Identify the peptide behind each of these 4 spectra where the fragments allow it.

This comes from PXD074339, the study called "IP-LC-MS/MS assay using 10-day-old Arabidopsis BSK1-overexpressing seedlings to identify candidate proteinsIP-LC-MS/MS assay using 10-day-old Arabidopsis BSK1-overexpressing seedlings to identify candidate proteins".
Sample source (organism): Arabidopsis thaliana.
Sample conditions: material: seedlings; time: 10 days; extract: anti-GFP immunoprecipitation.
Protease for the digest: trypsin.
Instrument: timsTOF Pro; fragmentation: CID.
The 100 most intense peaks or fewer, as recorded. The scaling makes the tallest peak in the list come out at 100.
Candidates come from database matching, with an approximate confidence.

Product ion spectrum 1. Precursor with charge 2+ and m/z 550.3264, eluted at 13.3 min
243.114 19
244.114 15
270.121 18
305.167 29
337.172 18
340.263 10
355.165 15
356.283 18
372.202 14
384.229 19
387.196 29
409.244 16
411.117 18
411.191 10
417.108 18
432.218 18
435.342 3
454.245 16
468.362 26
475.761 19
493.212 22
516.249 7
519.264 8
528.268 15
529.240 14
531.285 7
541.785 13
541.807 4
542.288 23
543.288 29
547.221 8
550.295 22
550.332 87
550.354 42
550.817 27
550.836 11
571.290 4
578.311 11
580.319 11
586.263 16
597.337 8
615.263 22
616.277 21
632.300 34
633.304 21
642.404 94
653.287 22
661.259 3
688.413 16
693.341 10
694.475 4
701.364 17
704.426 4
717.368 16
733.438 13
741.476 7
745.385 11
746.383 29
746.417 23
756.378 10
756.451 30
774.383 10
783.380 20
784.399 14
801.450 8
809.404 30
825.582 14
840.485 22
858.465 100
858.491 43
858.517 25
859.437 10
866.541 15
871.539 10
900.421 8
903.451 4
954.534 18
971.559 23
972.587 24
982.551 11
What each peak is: 632.300 [y5], 745.385 [y6 +L], 858.465 [y7 +I], 971.559 [y8 +I], 468.362 [b4], 615.263 [y5-17], 954.534 [y8-17], 541.807 [precursor-17^2], 633.304 [y5 iso1]
Peptide call: KIILNQENK
Estimated confidence: 95%
Elemental formula: C48H86N14O15; Precursor mass error: -1.3 ppm; Explained intensity: 17%; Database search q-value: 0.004

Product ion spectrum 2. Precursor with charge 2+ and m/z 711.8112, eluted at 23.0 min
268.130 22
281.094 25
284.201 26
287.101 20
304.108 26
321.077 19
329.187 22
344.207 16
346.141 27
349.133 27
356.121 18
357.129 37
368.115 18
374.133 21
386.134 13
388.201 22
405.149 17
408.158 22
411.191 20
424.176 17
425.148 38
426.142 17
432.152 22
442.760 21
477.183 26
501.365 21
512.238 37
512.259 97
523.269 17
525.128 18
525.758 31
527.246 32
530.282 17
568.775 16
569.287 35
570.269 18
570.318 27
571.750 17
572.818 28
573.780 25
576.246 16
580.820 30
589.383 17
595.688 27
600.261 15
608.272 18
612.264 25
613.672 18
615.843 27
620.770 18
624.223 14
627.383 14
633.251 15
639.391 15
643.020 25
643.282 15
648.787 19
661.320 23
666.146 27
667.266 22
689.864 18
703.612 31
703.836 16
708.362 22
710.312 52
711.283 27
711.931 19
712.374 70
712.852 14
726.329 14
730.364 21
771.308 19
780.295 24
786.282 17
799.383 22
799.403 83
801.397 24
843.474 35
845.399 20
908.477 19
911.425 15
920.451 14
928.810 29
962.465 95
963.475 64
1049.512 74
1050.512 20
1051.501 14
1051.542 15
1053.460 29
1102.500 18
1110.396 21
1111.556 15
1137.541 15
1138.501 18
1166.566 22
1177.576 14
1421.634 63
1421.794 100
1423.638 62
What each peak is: 512.238 [y4], 799.403 [y7 +SSI], 962.465 [y8 +Y], 1049.512 [y9 +S], 568.775 [y10^2 +S], 287.101 [b4], 374.133 [b5 +S], 624.223 [b7 +SY], 356.121 [b5-18], 780.295 [b9-18], 346.141 [a5], 963.475 [y8 iso1], 1050.512 [y9 iso1]
Peptide call: DGGGSSYSSIYSSR
Estimated confidence: 90%
Elemental formula: C58H87N17O25; Precursor mass error: +1.4 ppm; Explained intensity: 19%; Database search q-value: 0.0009

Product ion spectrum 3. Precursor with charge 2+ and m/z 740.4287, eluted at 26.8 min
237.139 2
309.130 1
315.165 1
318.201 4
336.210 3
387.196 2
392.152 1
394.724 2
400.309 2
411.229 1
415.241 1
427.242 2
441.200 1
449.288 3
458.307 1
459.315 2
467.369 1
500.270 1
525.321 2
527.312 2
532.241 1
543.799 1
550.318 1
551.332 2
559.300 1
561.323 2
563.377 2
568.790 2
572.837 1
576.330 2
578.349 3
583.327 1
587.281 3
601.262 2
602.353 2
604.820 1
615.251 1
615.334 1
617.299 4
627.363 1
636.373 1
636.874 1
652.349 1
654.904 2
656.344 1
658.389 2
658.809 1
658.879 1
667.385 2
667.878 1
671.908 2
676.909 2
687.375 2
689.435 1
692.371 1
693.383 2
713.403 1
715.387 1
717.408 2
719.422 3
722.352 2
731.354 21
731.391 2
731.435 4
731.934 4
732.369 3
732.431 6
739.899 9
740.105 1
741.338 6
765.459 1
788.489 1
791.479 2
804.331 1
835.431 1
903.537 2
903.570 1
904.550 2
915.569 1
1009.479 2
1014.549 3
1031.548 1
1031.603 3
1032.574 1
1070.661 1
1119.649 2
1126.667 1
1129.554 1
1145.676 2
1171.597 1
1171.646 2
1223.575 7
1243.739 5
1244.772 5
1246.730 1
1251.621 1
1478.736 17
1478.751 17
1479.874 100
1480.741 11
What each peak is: 561.323 [y5], 689.435 [y6 +K], 788.489 [y7 +V], 572.837 [y10^2 +LEN], 1243.739 [y11 +V], 671.908 [y12^2 +V], 237.139 [b2 +HV], 449.288 [b4 +VL], 692.371 [b6 +EN], 667.385 [b12^2], 336.210 [y6-18^2], 1014.549 [y9-17], 1126.667 [y10-18], 318.201 [b3-18], 1031.548 [b9-17], 658.389 [b12-18^2], 658.879 [b12-17^2], 731.435 [precursor-18^2], 1479.874 [precursor], 731.934 [precursor-18^2 iso1], 732.431 [precursor-18^2 iso2]
Peptide call: HVVLENVKEATLK
Estimated confidence: 90%
Elemental formula: C66H114N18O20; Precursor mass error: -1.9 ppm; Explained intensity: 42%; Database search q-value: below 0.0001

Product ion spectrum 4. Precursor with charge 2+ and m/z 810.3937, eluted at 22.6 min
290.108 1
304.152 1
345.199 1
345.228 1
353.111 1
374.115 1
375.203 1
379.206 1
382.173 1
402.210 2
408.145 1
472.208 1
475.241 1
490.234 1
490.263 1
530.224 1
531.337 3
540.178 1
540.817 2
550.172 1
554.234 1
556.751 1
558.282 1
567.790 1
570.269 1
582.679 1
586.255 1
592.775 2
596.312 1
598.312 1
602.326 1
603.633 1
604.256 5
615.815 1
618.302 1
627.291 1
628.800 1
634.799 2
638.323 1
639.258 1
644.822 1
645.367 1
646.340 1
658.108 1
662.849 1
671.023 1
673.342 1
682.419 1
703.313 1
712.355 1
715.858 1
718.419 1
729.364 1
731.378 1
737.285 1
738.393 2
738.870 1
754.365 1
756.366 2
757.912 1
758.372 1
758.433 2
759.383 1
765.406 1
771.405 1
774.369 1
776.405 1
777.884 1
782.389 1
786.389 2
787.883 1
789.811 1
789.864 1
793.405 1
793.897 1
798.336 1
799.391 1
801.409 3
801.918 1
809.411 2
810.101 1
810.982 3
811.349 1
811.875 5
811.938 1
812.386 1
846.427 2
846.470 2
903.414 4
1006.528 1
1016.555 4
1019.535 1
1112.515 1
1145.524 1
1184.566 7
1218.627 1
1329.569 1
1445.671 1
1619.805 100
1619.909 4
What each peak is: 345.228 [y3 +VAR], 646.340 [y6 +DSV], 846.427 [y8 +EA], 1016.555 [y10 +GL], 604.256 [b6], 774.369 [b8 +GL], 903.414 [b9 +E], 1445.671 [b15], 729.364 [y14-18^2], 472.208 [b5-17], 586.255 [b6-18], 756.366 [b8-18]
Peptide call: GSKESDGLEADSVVAR
Estimated confidence: 60%
Lower-ranked matches: something else (prob. 40%)